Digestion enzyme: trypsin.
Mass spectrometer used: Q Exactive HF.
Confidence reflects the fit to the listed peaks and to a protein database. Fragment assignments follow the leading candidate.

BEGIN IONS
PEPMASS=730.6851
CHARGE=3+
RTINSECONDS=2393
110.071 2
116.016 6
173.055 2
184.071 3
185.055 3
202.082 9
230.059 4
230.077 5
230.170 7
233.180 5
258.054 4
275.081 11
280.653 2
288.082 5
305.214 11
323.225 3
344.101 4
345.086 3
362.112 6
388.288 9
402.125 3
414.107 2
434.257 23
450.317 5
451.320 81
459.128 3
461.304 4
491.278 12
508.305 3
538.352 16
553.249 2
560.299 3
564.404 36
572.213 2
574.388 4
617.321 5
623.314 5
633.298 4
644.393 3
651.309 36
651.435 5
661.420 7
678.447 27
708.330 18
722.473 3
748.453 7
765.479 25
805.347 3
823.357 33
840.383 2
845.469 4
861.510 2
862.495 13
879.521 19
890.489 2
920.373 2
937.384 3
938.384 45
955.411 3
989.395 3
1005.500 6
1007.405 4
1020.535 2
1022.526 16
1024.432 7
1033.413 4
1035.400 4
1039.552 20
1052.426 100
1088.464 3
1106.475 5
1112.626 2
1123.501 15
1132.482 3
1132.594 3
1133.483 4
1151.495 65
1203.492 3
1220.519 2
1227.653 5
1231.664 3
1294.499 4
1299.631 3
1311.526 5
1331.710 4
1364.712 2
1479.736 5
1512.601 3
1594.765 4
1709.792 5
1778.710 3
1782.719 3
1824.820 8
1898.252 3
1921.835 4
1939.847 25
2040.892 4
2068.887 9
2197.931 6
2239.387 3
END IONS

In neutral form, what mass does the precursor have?
The calculation (m/z − 1.00728) × 3 returns 2189.033 Da.

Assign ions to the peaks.
451.320  y1
564.404  y2
678.447  y3
765.479  y4
879.521  y5
1039.552  y6
434.257  b1
491.278  b2
651.309  b3
708.330  b4
823.357  b5
938.384  b6
1052.426  b7
1151.495  b8
1311.526  b9
1512.601  b11
661.420  y3-17
748.453  y4-17
861.510  y5-18
862.495  y5-17
1022.526  y6-17
633.298  b3-18
805.347  b5-18
920.373  b6-18
1035.400  b7-17
1133.483  b8-18
1294.499  b9-17
623.314  a3
1024.432  a7
1123.501  a8
173.055  int. GD
184.071  int. NS-18
202.082  int. NS
230.077  int. DN
275.081  int. C[Carbamidomethyl]N
288.082  int. GDD
344.101  int. C[Carbamidomethyl]NS-18
362.112  int. C[Carbamidomethyl]NS
402.125  int. GDDN
305.214  cleaved tag

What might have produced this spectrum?
1) [TMTpro]-EGC[Carbamidomethyl]GDDNVC[Carbamidomethyl]NSNLK[TMTpro] - 0.99

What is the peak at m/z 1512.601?
The m/z 1512.601 peak is b11, meaning the first 11 residues (EGCGDDNVCNS), charge 1+.

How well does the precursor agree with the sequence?
Compared with the calculated m/z (730.6852), the error amounts to -0.2 ppm.

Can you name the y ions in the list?
y1, y2, y3, y4, y5 and y6.